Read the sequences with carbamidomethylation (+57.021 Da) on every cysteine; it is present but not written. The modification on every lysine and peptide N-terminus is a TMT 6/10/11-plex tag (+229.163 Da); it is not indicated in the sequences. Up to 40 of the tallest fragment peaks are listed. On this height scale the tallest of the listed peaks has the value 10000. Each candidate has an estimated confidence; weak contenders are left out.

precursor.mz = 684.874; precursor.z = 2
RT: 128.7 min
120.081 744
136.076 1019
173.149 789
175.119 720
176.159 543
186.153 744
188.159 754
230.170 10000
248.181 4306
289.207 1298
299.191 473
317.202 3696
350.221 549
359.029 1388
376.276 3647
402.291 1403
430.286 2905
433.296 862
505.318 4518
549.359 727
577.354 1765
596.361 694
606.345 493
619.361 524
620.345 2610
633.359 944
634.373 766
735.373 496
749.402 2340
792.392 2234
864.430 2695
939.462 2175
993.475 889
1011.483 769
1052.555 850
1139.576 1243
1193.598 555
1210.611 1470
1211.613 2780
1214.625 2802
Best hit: SLFGDDEK
ID confidence: 99%
PTMs: only the fixed ones; Formula: C55[13C]8H99N11[15N]2O20; Calculated mass: 1367.7338 Da; Share of listed intensity explained: 65%; Protein's organism: Homo sapiens; Order not fixed by the main ion series: none
Annotated peaks: 120.08 = imm(F) | 230.17 = tag ion | 289.21 = a1 | 317.20 = b1 | 376.28 = y1 | 402.29 = a2 | 430.29 = b2 | 505.32 = y2 | 549.36 = a3 | 577.35 = b3 | 620.35 = y3 | 634.37 = b4 | 735.37 = y4 | 749.40 = b5 | 792.39 = y5 | 864.43 = b6 | 939.46 = y6 | 993.48 = b7 | 1052.56 = y7

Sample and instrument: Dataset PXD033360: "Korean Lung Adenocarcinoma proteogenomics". The sample derives from Homo sapiens. Experimental condition: material: lung tissue; clinical group: never-smoker lung adenocarcinoma without EGFR or ALK alteration; extract: tryptic peptides, high-pH reversed-phase fraction, global proteome; fraction: 10. The peptides come from proteins digested with trypsin. Instrument used: Q Exactive. Fragmentation used: HCD.